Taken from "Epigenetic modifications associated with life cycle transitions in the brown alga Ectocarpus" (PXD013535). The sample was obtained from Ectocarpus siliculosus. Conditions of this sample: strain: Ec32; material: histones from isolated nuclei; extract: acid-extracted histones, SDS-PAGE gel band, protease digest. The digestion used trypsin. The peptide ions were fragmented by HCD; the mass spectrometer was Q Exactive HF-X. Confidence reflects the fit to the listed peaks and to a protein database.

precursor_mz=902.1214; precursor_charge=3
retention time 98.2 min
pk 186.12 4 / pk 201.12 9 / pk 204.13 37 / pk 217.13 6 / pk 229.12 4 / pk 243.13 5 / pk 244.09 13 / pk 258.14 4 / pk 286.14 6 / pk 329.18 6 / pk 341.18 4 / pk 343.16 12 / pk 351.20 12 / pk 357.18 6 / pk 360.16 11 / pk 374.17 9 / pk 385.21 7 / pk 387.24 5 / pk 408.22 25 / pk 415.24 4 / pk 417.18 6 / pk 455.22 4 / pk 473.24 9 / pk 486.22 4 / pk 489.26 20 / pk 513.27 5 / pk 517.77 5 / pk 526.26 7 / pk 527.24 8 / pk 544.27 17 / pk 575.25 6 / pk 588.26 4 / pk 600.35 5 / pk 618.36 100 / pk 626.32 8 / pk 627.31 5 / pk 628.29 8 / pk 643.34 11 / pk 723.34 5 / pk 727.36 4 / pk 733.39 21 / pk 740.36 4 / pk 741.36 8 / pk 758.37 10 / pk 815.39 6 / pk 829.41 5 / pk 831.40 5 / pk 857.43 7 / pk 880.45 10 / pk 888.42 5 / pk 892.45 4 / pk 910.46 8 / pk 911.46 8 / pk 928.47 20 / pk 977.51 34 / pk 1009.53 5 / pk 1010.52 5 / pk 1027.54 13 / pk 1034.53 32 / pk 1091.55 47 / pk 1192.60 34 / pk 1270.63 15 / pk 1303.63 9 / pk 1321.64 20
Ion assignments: 204.13 y2 +GK, 351.20 y3 +F, 408.22 y4 +G, 618.36 y6 +PL, 733.39 y7 +D, 880.45 y8 +F, 977.51 y9 +P, 489.26 y9++, 1034.53 y10 +G, 517.77 y10++, 1091.55 y11 +G, 1192.60 y12 +T, 1321.64 y13 +E, 258.14 b3 +AVS, 473.24 b5 +TN, 544.27 b6 +A, 643.34 b7 +V, 758.37 b8 +D, 815.39 b9 +G, 928.47 b10 +L, 1027.54 b11 +V, 1270.63 b14 +GAD, 186.12 y2-H2O, 1303.63 y13-H2O, 341.18 b4-H2O, 455.22 b5-H2O, 526.26 b6-H2O, 527.24 b6-NH3, 626.32 b7-NH3, 740.36 b8-H2O, 910.46 b10-H2O, 1009.53 b11-H2O, 1010.52 b11-NH3, 201.12 internal-DI-CO, 229.12 internal-DI, 243.13 internal-IE, 244.09 internal-GAD, 286.14 internal-AVD, 343.16 internal-AVDG, 357.18 internal-GADI, 360.16 internal-PFD, 374.17 internal-STNA, 385.21 internal-VDGL, 415.24 internal-PLGF, 417.18 internal-GPFD, 627.31 internal-PFDPLG, 911.46 b10-H2O iso1
Potential peptides: {"AVSTNAVDGLVGADIETGGPFDPLGFGK": 0.99}
Modifications: none
Molecular formula: C120H186N30O41
Calculated monoisotopic mass: 2703.3392 Da
Protein's organism: Ectocarpus siliculosus
Observed mass: 2703.342 Da
Order not shown by the fragments: A1-S3, T4-N5, G12-D14, P23-L24, G27-K28